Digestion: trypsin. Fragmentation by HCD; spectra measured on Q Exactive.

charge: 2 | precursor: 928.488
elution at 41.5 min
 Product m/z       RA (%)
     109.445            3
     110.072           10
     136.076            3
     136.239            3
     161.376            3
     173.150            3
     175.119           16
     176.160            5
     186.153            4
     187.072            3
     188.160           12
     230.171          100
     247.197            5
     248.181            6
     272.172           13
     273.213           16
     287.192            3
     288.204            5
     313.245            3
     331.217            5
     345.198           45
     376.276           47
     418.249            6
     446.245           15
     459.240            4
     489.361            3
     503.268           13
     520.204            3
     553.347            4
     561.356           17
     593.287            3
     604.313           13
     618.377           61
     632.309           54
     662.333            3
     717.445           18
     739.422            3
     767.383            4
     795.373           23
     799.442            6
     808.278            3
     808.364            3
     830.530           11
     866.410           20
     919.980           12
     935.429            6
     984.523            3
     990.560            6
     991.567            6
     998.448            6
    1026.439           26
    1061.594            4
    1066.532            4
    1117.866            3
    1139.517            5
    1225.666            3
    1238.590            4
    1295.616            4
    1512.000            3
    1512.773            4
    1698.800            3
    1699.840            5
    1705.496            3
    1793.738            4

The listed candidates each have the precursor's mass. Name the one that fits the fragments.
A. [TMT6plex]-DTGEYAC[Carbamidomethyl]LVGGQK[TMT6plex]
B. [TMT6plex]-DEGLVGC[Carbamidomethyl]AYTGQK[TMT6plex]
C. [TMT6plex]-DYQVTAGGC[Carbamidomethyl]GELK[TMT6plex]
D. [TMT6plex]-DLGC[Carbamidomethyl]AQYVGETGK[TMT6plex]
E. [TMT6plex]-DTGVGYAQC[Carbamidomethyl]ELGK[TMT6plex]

Option A, [TMT6plex]-DTGEYAC[Carbamidomethyl]LVGGQK[TMT6plex]. Matched b and y ion counts: 17 for A, 4 for B, 4 for C, 2 for D and 4 for E.

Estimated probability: 0.99
Identified fragments:
- y1, 376.276
- y3, 561.356
- y4, 618.377
- y5, 717.445
- y6, 830.530
- y7, 990.560
- y8, 1061.594
- b1, 345.198
- b2, 446.245
- b3, 503.268
- b4, 632.309
- b5, 795.373
- b6, 866.410
- b7, 1026.439
- b8, 1139.517
- b9, 1238.590
- b10, 1295.616
- a2, 418.249
- a4, 604.313
- a5, 767.383
- a7, 998.448
- precursor-NH3^2, 919.980
- internal-GE, 187.072
- imm. Y, 136.076
- cleaved tag, 230.171
- y7 13C, 991.567